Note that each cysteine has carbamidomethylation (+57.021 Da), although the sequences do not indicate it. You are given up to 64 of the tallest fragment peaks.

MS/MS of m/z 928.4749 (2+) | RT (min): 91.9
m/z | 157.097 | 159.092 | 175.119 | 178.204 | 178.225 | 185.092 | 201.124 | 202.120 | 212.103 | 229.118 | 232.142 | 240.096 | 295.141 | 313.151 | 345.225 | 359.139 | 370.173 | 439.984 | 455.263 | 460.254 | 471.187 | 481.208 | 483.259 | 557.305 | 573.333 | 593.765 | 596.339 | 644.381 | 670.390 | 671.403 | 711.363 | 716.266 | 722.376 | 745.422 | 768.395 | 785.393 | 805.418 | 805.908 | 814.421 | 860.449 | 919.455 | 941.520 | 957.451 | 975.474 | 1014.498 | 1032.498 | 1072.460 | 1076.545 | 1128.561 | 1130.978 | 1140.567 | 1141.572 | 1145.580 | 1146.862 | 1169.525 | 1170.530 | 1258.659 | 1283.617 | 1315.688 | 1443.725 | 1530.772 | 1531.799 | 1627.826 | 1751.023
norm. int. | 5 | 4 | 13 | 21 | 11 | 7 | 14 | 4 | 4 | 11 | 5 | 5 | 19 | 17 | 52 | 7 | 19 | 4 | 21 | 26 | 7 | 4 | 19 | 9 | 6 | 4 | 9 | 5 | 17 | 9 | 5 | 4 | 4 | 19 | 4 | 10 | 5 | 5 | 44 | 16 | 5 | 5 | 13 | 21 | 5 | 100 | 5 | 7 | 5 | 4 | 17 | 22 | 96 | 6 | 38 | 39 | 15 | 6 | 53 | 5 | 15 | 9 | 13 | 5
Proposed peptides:
1. VEPSQGILGDDTALN[+0.9840]GIR 0.99
Modified residues: deamidation on N15 | Elemental formula: C78H130N22O30 | Share of listed intensity explained: 68% | Bond coverage: 15 of 17 | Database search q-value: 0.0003 | Organism: Macaca mulatta | Precursor neutral mass: 1854.935 Da | Order not shown by the fragments: V1-E2, G16-I17
Peaks accounted for: internal-PS-CO = 157.097, y1 = 175.119, internal-PS = 185.092, a2 = 201.124, b2 = 229.118, internal-PSQ-H2O = 295.141, internal-PSQ = 313.151, y3 = 345.225, internal-PSQG = 370.173, y4 = 460.254, internal-PSQGI = 483.259, y5 = 573.333, internal-PSQGIL = 596.339, y6 = 644.381, b7 = 711.363, y14++ = 722.376, y7 = 745.422, y16-H2O++ = 805.418, y16-NH3++ = 805.908, y16++ = 814.421, y8 = 860.449, precursor-H2O++ = 919.455, y9-H2O = 957.451, y9 = 975.474, y10-H2O = 1014.498, y10 = 1032.498, y11-NH3 = 1128.561, y11 = 1145.580, y12 = 1258.659, b13 = 1283.617, y13 = 1315.688, y14 = 1443.725, y15 = 1530.772, y16 = 1627.826

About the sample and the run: The sample was sourced from Macaca mulatta. Sample details: material: depleted plasma; health: cortical injury of primary motor cortex; time: 14 days after injury (before second infusion). Peptides were generated by digestion with trypsin. Instrument used: Orbitrap Fusion Lumos. Fragmentation used: HCD.